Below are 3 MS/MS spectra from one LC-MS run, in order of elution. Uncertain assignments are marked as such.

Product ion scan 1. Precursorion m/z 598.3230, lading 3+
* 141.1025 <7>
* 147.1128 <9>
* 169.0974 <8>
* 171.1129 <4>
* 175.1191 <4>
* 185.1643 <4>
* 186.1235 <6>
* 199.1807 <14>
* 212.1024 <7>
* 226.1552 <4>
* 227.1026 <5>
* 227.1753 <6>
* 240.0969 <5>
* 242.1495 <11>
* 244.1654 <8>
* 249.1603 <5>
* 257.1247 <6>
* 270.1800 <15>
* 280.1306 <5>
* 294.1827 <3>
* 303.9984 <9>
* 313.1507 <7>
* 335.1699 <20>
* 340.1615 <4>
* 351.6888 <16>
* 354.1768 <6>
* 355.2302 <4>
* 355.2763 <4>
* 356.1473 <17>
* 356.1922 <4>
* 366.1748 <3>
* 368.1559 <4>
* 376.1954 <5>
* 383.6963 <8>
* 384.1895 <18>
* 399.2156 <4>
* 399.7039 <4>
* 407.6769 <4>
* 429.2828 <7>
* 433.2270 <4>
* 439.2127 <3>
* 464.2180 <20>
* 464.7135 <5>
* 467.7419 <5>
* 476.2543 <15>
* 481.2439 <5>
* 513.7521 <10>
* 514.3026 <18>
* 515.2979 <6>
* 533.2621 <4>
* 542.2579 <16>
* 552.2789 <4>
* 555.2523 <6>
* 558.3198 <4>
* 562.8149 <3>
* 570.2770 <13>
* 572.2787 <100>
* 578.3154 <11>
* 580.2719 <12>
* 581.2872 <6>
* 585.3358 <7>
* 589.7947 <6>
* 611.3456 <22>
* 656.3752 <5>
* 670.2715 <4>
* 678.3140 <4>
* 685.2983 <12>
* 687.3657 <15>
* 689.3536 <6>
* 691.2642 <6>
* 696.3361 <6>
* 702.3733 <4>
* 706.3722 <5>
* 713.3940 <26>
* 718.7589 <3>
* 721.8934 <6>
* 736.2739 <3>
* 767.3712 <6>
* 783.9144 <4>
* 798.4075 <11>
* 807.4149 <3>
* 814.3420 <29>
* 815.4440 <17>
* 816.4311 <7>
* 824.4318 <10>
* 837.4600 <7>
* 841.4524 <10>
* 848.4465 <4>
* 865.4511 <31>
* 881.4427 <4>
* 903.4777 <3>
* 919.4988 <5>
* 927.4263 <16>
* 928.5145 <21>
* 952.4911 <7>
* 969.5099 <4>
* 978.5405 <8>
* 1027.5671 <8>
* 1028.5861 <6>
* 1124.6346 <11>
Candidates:
- REATNPPVIQEEK(cam)PK: 75%
Peaks accounted for:
y1: 147.1128
y2-H2O: 226.1552
y2: 244.1654
PPV internal: 294.1827
TNP internal: 313.1507
b6++: 335.1699
b3-NH3: 340.1615
b7++: 383.6963
ATNP internal: 384.1895
y6-H2O++: 399.2156
y6-NH3++: 399.7039
y3: 429.2828
b8++: 433.2270
b5-NH3: 555.2523
y4: 558.3198
y9++: 562.8149
b5: 572.2787
y10++: 611.3456
y5: 687.3657
y6-NH3: 798.4075
a8: 837.4600
b8: 865.4511
y7: 928.5145
b9: 978.5405
y8: 1027.5671
y9: 1124.6346

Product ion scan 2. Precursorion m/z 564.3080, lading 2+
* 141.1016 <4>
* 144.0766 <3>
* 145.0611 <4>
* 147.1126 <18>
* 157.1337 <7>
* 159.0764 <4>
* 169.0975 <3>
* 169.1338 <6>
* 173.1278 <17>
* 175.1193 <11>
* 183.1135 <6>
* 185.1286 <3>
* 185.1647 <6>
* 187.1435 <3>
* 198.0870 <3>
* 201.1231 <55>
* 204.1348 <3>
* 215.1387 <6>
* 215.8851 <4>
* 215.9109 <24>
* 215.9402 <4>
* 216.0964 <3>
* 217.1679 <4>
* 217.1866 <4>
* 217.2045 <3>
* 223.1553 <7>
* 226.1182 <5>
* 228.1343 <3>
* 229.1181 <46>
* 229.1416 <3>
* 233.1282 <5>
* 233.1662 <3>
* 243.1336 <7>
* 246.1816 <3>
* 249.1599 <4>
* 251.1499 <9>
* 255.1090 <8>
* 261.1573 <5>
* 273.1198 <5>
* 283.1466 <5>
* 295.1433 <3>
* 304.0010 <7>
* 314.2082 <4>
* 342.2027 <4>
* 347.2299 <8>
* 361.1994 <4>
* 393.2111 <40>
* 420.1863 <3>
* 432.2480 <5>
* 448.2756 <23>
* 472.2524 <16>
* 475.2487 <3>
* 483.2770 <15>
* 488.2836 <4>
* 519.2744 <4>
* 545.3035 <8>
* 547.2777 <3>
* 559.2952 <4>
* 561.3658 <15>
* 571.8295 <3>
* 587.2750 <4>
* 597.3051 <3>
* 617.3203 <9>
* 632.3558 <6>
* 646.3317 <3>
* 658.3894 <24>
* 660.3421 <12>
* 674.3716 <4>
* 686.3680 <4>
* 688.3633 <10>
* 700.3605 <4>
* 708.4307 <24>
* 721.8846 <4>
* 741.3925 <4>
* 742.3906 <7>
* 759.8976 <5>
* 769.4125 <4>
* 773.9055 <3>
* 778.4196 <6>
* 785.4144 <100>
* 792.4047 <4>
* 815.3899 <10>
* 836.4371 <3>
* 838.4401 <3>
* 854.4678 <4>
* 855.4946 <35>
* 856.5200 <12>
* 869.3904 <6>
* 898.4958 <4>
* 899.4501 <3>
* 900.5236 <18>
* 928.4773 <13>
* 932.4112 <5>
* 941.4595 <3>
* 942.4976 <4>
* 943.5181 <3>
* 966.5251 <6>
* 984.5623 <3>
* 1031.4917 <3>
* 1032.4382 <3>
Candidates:
- GSQFFITTVK: 99%
Peaks accounted for:
b2: 145.0611
y1: 147.1126
y2: 246.1816
b3-H2O: 255.1090
b3: 273.1198
y3: 347.2299
b4: 420.1863
y4: 448.2756
y8-H2O++: 483.2770
y5: 561.3658
y6: 708.4307
y7: 855.4946
y8-NH3: 966.5251

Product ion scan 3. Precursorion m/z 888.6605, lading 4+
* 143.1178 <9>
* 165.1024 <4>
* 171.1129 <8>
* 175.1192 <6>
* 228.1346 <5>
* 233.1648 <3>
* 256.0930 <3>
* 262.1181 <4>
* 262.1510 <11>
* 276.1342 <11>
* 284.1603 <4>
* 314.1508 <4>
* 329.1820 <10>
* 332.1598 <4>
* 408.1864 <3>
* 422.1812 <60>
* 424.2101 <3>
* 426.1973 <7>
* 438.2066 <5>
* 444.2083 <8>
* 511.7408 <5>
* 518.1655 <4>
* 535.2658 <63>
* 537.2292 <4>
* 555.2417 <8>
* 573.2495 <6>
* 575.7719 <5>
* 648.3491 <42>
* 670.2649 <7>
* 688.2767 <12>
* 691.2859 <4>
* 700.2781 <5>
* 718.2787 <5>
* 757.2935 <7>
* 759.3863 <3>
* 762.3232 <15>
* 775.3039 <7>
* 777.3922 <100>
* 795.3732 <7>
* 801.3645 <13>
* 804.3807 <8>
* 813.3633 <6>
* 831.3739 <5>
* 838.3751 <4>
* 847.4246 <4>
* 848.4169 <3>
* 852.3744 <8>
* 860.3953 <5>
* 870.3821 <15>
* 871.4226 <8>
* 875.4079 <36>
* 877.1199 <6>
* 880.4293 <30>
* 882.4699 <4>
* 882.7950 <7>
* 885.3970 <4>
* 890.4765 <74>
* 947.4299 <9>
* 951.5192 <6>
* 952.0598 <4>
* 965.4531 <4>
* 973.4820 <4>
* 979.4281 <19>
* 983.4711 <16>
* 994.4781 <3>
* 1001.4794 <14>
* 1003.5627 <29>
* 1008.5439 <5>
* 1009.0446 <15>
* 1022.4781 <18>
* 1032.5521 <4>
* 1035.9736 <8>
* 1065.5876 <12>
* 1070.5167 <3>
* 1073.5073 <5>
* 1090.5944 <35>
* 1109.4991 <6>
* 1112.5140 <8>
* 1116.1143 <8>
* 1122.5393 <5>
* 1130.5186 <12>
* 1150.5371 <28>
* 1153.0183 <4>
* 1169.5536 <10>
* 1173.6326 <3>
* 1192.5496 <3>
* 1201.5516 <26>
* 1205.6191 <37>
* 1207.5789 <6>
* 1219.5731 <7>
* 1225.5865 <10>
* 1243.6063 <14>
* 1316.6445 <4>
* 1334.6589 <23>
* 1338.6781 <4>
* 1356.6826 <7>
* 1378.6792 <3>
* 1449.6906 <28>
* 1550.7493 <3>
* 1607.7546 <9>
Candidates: no peptide assigned

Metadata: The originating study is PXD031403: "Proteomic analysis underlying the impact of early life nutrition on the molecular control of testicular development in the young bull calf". The sample under study is from Bos taurus. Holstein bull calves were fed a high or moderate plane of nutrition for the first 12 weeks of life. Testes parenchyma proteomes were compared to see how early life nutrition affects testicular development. Sample conditions: material: testes parenchyma. Cleavage enzyme: trypsin. Fragmentation: HCD; instrument: Q Exactive.